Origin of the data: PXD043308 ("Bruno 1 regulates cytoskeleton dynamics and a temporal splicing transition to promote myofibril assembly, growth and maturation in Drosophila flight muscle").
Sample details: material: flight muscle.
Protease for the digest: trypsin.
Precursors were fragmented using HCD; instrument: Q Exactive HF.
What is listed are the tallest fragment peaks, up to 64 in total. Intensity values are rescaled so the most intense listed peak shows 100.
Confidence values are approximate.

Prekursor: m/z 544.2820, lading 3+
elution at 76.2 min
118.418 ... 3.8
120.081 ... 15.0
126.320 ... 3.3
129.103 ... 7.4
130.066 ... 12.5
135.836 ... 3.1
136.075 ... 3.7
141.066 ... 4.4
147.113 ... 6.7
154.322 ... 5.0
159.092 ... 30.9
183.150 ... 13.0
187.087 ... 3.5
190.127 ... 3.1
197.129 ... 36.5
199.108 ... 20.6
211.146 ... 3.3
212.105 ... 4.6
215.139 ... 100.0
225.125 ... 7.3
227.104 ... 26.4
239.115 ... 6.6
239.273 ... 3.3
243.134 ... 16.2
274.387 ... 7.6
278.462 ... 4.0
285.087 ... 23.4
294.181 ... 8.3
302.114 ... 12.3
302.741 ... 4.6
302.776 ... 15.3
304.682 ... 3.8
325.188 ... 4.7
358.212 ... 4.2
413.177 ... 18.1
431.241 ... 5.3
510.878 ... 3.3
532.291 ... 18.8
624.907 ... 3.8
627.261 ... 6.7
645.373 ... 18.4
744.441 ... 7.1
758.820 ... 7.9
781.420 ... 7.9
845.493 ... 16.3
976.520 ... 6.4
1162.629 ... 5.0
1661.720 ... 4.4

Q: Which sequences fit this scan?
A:
1) ELPEWMTVLTHFK | 99%

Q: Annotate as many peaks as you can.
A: 120.081 is imm(F); 129.103 is y1-H2O; 147.113 is y1; 159.092 is imm(W); 183.150 is int(LP-CO); 199.108 is int(PE-CO); 211.146 is int(LP); 215.139 is a2; 225.125 is b2-H2O; 227.104 is int(PE); 239.115 is int(TH); 243.134 is b2; 294.181 is y2; 431.241 is y3; 532.291 is y4; 645.373 is y5; 744.441 is y6; 845.493 is y7; 976.520 is y8